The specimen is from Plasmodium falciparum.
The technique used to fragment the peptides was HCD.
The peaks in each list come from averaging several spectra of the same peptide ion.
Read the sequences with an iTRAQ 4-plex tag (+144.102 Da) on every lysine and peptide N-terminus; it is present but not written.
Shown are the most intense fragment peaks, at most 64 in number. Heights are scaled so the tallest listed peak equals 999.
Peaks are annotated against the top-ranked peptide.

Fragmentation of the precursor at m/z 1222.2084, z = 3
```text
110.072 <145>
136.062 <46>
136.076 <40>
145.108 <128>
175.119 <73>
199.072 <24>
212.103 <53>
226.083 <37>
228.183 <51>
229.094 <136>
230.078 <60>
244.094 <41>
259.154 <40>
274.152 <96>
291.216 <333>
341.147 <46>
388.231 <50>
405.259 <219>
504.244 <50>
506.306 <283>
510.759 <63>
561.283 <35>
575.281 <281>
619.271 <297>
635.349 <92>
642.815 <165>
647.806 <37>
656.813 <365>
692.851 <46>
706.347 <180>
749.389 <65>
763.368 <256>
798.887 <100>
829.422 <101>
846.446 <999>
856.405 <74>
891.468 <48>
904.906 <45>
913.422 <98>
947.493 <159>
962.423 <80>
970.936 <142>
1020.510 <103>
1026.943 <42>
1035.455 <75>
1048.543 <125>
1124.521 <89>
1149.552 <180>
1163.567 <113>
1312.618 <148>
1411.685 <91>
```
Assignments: 846.446 [y6] | 656.813 [b8(2+)] | 291.216 [y1] | 619.271 [b4] | 506.306 [y3] | 575.281 [b7(2+)] | 763.368 [b10(2+)] | 405.259 [y2] | 1149.552 [b7] | 706.347 [b9(2+)] | 947.493 [y7] | 1312.618 [b8] | 970.936 [b14(2+)] | 145.108 [intact tag] | 1048.543 [y8] | 1163.567 [y9] | 1020.510 [b6] | 829.422 [y6-17] | 798.887 [b11(2+)] | 913.422 [b13(2+)] | 274.152 [b1] | 635.349 [y4] | 1411.685 [b9] | 962.423 [b14-17(2+)] | 1035.455 [b15(2+)] | 749.389 [y5] | 510.759 [b6(2+)] | 230.078 [internal ND] | 212.103 [internal PN] | 504.244 [b3] | 388.231 [y2-17] | 891.468 [b5] | 341.147 [internal PNE] | 904.906 [b13-17(2+)] | 1026.943 [b15-17(2+)] | 244.094 [internal NE] | 136.076 [Y immonium] | 226.083 [internal NE-18] | 647.806 [b8-18(2+)]
Hits:
1) ETEDKEEYVNANDDESSEEDTTPNETNK, probability 99%
Mods: only the fixed ones
Elemental formula: C140[13C]9H230N37[15N]3O67
Calculated monoisotopic mass: 3663.6033 Da
Explained intensity: 86%
Species: Plasmodium falciparum
Order not shown by the fragments: T2-E3, N12-D13, S16-E19